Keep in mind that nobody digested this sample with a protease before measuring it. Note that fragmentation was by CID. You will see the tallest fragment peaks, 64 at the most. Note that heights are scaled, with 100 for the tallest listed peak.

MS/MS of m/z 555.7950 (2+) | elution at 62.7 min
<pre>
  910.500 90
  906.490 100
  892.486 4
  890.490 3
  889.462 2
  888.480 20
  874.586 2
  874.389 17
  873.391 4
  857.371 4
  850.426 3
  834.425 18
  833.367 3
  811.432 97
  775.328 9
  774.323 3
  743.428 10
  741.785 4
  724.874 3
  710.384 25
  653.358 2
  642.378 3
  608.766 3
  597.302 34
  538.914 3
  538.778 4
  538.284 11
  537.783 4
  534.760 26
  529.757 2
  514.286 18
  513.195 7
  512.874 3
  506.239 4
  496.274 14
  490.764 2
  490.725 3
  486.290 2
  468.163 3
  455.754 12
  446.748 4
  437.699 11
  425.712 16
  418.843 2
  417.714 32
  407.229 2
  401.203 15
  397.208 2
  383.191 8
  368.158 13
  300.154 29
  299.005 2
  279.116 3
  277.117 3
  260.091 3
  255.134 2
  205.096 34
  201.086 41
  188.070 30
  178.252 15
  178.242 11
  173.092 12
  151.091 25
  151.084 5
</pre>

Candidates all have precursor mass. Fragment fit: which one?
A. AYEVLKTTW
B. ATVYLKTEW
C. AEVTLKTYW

It's C: AEVTLKTYW. Matched b and y ions stand at 2 for A, 3 for B and 14 for C.

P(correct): 99%
Peak labels: 173.092 [a2], 201.086 [b2], 205.096 [y1], 300.154 [b3], 368.158 [y2], 383.191 [b4-H2O], 401.203 [b4], 446.748 [y7-H2O^2+], 455.754 [y7^2+], 486.290 [a5], 496.274 [b5-H2O], 514.286 [b5], 597.302 [y4], 642.378 [b6], 710.384 [y5], 743.428 [b7], 811.432 [y6], 888.480 [b8-H2O], 889.462 [b8-NH3], 892.486 [y7-H2O], 906.490 [b8], 910.500 [y7]